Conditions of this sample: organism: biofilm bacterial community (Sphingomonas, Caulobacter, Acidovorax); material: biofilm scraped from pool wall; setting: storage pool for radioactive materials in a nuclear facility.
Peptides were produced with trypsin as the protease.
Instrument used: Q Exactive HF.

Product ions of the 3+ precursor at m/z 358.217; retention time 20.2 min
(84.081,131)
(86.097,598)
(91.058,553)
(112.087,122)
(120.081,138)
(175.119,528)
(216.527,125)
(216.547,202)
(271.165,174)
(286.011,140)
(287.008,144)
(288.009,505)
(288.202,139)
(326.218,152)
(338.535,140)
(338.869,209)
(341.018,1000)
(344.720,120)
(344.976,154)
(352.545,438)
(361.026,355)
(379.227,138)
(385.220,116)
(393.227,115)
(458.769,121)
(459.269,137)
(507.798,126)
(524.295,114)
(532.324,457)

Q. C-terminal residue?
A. R (arginine).

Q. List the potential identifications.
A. RLDRPFIR
Reliability: 99%

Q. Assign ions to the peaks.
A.
ion	m/z
imm. L/I	86.10
imm. R-NH3	112.09
imm. F	120.08
y1	175.12
b4++	271.17
y2	288.20
y5++	344.72
p-NH3+++	352.55
b3	385.22
b6++	393.23
y7++	458.77
y7++ isotope	459.27
b4-NH3	524.30
y4	532.32